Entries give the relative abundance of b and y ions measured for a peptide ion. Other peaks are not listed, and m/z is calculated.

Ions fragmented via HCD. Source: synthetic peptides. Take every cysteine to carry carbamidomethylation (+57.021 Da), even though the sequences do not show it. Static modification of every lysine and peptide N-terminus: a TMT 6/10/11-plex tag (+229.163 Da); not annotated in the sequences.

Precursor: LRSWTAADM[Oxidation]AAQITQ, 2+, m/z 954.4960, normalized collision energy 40
147.076 / 170 = y1 | 248.124 / 210 = y2 | 343.254 / 40 = b1 | 499.355 / 30 = b2 |
508.298 / 60 = b7²⁺ | 565.811 / 999 = b8²⁺ | 639.329 / 320 = b9²⁺ | 674.848 / 120 = b10²⁺ |
710.366 / 50 = b11²⁺ | 774.396 / 20 = b12²⁺ | 873.514 / 20 = b5 | 944.552 / 30 = b6 |
1015.589 / 40 = b7 | 1130.616 / 270 = b8

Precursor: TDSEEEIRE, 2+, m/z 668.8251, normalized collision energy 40
148.060 / 120 = y1 | 304.162 / 180 = y2 | 331.218 / 180 = b1 | 417.246 / 999 = y3 |
446.245 / 669 = b2 | 533.277 / 190 = b3 | 546.288 / 270 = y4 | 595.299 / 190 = b8²⁺ |
662.319 / 490 = b4 | 675.331 / 180 = y5 | 791.362 / 539 = b5 | 804.373 / 30 = y6 |
891.405 / 390 = y7 | 920.405 / 629 = b6 | 1006.432 / 100 = y8 | 1033.489 / 100 = b7

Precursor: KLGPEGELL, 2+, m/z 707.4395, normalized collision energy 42
132.102 / 50 = y1 | 245.186 / 100 = y2 | 427.797 / 50 = b4²⁺ | 492.318 / 500 = b5²⁺ |
520.829 / 569 = b6²⁺ | 585.350 / 999 = b7²⁺ | 587.428 / 290 = b1 | 641.892 / 100 = b8²⁺ |
657.345 / 20 = y6 | 700.512 / 80 = b2 | 714.367 / 10 = y7 | 757.534 / 90 = b3 |
1040.651 / 40 = b6 | 1169.693 / 60 = b7

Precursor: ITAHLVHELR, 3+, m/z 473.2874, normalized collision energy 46
175.119 / 509 = y1 | 277.656 / 120 = y4²⁺ | 288.203 / 390 = y2 | 326.703 / 100 = b4²⁺ |
343.254 / 430 = b1 | 383.245 / 10 = b5²⁺ | 417.246 / 130 = y3 | 444.302 / 789 = b2 |
515.339 / 999 = b3 | 554.305 / 210 = y4 | 652.398 / 170 = b4 | 653.373 / 180 = y5 |
765.482 / 20 = b5 | 766.457 / 70 = y6